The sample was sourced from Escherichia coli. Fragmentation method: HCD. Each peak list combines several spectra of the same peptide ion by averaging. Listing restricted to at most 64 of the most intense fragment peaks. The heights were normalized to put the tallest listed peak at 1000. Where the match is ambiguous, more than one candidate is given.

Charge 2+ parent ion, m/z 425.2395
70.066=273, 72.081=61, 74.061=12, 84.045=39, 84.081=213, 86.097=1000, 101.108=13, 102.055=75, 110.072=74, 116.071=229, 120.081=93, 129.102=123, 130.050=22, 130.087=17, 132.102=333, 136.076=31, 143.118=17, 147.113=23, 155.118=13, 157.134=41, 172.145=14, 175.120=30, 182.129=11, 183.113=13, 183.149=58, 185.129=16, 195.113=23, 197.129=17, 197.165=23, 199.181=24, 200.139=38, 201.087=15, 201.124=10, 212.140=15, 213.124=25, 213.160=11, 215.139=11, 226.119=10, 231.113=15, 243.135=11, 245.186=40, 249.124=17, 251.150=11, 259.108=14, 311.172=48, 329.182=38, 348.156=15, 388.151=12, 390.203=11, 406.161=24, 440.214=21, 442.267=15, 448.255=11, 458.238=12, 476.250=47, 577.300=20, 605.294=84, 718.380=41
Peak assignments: 132.102 y1 +L, 245.186 y2 +L, 200.139 b2 +KA, 329.182 b3 +E, 476.250 b4 +F, 605.294 b5 +E, 718.380 b6 +L, 182.129 b2-H2O, 183.113 b2-NH3, 311.172 b3-H2O, 458.238 b4-H2O, 101.108 a1, 172.145 a2, 448.255 a4, 577.300 a5, 201.087 int. AE, 215.139 int. EL-CO, 243.135 int. EL, 348.156 int. AEF, 388.151 int. EFE-H2O, 390.203 int. FEL, 406.161 int. EFE, 84.045 immonium E-H2O, 84.081 immonium K-NH3, 86.097 immonium L/I, 102.055 immonium E, 120.081 immonium F
Plausible peptides:
1) KAEFELL, probability 0.99
Mods: none
Formula: C40H64N8O12
Theoretical neutral mass: 848.4644 Da
Explained intensity: 64%
Cleavages seen: 5 of 6